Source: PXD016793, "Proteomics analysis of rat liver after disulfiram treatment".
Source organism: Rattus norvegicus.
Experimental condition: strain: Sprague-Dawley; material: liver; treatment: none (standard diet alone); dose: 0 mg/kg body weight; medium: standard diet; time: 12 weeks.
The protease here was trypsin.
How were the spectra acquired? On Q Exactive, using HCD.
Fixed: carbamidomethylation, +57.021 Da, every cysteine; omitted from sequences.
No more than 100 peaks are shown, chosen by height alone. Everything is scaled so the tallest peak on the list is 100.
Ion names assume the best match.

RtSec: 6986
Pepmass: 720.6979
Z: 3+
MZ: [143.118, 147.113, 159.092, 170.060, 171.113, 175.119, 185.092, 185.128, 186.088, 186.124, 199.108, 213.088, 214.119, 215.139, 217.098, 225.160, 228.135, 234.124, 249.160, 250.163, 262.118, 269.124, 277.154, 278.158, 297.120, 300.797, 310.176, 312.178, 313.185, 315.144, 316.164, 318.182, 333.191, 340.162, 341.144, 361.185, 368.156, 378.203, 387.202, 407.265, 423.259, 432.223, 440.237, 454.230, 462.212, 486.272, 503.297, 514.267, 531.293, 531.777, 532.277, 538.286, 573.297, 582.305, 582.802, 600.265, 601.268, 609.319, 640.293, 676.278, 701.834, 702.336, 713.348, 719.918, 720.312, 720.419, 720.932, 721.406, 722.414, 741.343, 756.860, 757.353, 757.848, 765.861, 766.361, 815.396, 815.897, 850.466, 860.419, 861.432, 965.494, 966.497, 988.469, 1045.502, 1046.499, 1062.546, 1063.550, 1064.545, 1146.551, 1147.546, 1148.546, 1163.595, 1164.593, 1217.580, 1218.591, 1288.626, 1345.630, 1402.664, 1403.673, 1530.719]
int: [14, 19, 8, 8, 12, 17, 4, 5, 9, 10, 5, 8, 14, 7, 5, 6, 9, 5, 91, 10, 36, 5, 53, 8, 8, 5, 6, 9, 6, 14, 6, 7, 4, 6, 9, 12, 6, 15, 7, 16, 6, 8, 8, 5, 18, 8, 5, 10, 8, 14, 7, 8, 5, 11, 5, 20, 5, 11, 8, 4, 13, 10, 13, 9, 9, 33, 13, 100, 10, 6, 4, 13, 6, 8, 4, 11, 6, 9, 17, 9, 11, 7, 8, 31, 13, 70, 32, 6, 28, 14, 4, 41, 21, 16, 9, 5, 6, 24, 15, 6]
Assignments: {"175.119": "y(1)+ +R", "312.178": "y(2)+ +H", "440.237": "y(3)+ +Q", "600.265": "y(4)+ +C", "713.348": "y(5)+ +L", "860.419": "y(6)+ +F", "988.469": "y(7)+ +Q", "1045.502": "y(8)+ +G", "1146.551": "y(9)+ +T", "1217.580": "y(10)+ +A", "1288.626": "y(11)+ +A", "1345.630": "y(12)+ +G", "1402.664": "y(13)+ +G", "701.834": "y(13)++", "1530.719": "y(14)+ +Q", "765.861": "y(14)++", "815.396": "y(15)++ +V", "171.113": "b(2)+ +GL", "318.182": "b(3)+ +F", "432.223": "b(4)+ +N", "531.293": "b(5)+ +V", "756.860": "y(14)-H2O++", "757.353": "y(14)-NH3++", "514.267": "b(5)-NH3+", "143.118": "a(2)+", "503.297": "a(5)+", "186.088": "internal GGA", "313.185": "internal NVV", "361.185": "internal FNV", "601.268": "y(4)+ isotope", "702.336": "y(13)++ isotope", "757.848": "y(14)-NH3++ isotope", "766.361": "y(14)++ isotope", "815.897": "y(15)++ isotope", "1046.499": "y(8)+ isotope", "1147.546": "y(9)+ isotope", "1148.546": "y(9)+ 2nd isotope", "1218.591": "y(10)+ isotope", "1403.673": "y(13)+ isotope"}
Best candidate: GLFNVVQGGAATGQFLCQHR (prob. 99%)
Modified residues: only the fixed ones
Calculated mass: 2159.0694 Da
Intensity explained: 32%
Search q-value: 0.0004
Protein match: 4-trimethylaminobutyraldehyde dehydrogenase (Aldh9a1, Q9JLJ3)
Position in protein: 204-223
Measured neutral mass: 2159.072 Da